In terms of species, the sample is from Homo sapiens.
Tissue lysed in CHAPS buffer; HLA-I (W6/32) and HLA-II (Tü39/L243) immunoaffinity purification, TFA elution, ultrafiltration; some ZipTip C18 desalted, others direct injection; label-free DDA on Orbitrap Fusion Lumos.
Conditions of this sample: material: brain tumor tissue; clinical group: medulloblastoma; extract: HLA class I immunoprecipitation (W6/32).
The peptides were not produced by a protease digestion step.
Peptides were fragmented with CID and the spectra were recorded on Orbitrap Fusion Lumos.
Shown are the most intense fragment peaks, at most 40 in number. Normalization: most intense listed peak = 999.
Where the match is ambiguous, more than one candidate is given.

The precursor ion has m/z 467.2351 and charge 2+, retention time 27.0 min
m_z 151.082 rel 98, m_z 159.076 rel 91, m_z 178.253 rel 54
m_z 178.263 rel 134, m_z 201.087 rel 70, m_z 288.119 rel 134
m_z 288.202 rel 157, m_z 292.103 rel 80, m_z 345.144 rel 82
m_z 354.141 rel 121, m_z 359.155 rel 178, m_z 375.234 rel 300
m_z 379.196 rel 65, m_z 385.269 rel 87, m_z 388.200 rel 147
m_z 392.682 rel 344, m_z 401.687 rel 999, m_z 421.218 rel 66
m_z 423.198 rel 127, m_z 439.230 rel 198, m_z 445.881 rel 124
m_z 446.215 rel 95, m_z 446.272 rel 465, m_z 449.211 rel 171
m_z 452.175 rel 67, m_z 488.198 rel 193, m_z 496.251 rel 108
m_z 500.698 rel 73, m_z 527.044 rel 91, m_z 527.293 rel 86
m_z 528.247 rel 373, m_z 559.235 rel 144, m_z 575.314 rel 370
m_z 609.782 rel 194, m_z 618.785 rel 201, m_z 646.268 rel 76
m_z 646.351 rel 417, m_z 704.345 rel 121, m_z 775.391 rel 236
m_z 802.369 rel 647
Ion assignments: 401.69 [b8 2+], 802.37 [b8], 446.27 [y4], 646.35 [y6], 575.31 [y5], 392.68 [b8-H2O 2+], 375.23 [y3], 775.39 [y7], 488.20 [b5], 359.16 [b4], 288.20 [y2], 388.20 [y7 2+], 559.24 [b6], 288.12 [b3], 159.08 [b2], 646.27 [b7], 201.09 [internal-AE], 379.20 [y7-H2O 2+]
Candidate: SAEAEASRL (very strong)
Mods: none
Mass error: -0.7 ppm
Explained intensity: 65%
Observed mass: 932.456 Da
Order not fixed by the main ion series: S1-A2